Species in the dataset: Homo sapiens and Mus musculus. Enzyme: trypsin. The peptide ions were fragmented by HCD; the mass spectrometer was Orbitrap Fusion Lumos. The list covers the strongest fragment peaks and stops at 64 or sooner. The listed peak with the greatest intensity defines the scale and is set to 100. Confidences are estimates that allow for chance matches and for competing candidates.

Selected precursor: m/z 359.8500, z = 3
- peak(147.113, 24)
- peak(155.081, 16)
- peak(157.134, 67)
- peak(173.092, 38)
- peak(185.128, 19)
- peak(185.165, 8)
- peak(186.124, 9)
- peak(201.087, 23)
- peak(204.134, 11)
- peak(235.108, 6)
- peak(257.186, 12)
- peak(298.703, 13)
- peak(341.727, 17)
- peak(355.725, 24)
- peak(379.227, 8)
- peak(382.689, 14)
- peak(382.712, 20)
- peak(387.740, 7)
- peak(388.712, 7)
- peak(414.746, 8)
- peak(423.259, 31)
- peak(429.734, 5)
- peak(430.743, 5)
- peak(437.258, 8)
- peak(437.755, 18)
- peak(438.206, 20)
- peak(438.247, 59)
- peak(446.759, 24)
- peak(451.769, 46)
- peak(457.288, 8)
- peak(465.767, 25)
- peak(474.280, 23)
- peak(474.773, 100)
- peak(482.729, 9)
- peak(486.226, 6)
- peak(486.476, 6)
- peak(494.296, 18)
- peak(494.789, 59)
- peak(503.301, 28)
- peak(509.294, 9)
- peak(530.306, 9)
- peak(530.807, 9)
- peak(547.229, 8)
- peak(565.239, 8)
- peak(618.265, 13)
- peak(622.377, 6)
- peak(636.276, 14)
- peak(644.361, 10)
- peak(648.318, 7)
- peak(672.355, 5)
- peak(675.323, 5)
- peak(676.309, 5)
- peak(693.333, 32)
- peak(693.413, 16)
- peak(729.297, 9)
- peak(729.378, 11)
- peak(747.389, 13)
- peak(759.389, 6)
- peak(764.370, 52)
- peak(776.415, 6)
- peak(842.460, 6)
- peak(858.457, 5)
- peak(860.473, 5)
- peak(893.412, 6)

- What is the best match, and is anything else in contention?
  IAEAGSRMDK 99%

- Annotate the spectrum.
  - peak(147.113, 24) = y1
- peak(155.081, 16) = unassigned
- peak(157.134, 67) = a2
- peak(173.092, 38) = unassigned
- peak(185.128, 19) = b2
- peak(185.165, 8) = unassigned
- peak(186.124, 9) = unassigned
- peak(201.087, 23) = unassigned
- peak(204.134, 11) = unassigned
- peak(235.108, 6) = unassigned
- peak(257.186, 12) = unassigned
- peak(298.703, 13) = unassigned
- peak(341.727, 17) = unassigned
- peak(355.725, 24) = unassigned
- peak(379.227, 8) = unassigned
- peak(382.689, 14) = y7++
- peak(382.712, 20) = unassigned
- peak(387.740, 7) = unassigned
- peak(388.712, 7) = unassigned
- peak(414.746, 8) = unassigned
- peak(423.259, 31) = unassigned
- peak(429.734, 5) = unassigned
- peak(430.743, 5) = unassigned
- peak(437.258, 8) = unassigned
- peak(437.755, 18) = unassigned
- peak(438.206, 20) = y8-H2O++
- peak(438.247, 59) = unassigned
- peak(446.759, 24) = unassigned
- peak(451.769, 46) = unassigned
- peak(457.288, 8) = unassigned
- peak(465.767, 25) = unassigned
- peak(474.280, 23) = unassigned
- peak(474.773, 100) = unassigned
- peak(482.729, 9) = y9++
- peak(486.226, 6) = unassigned
- peak(486.476, 6) = unassigned
- peak(494.296, 18) = unassigned
- peak(494.789, 59) = unassigned
- peak(503.301, 28) = unassigned
- peak(509.294, 9) = unassigned
- peak(530.306, 9) = unassigned
- peak(530.807, 9) = unassigned
- peak(547.229, 8) = unassigned
- peak(565.239, 8) = unassigned
- peak(618.265, 13) = unassigned
- peak(622.377, 6) = unassigned
- peak(636.276, 14) = unassigned
- peak(644.361, 10) = unassigned
- peak(648.318, 7) = unassigned
- peak(672.355, 5) = unassigned
- peak(675.323, 5) = y6-H2O
- peak(676.309, 5) = y6-NH3
- peak(693.333, 32) = y6
- peak(693.413, 16) = unassigned
- peak(729.297, 9) = unassigned
- peak(729.378, 11) = unassigned
- peak(747.389, 13) = unassigned
- peak(759.389, 6) = unassigned
- peak(764.370, 52) = y7
- peak(776.415, 6) = unassigned
- peak(842.460, 6) = unassigned
- peak(858.457, 5) = unassigned
- peak(860.473, 5) = unassigned
- peak(893.412, 6) = y8

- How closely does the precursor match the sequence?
  Referenced to the computed m/z of 359.8501, the error is -0.3 ppm.

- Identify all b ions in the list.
  b2.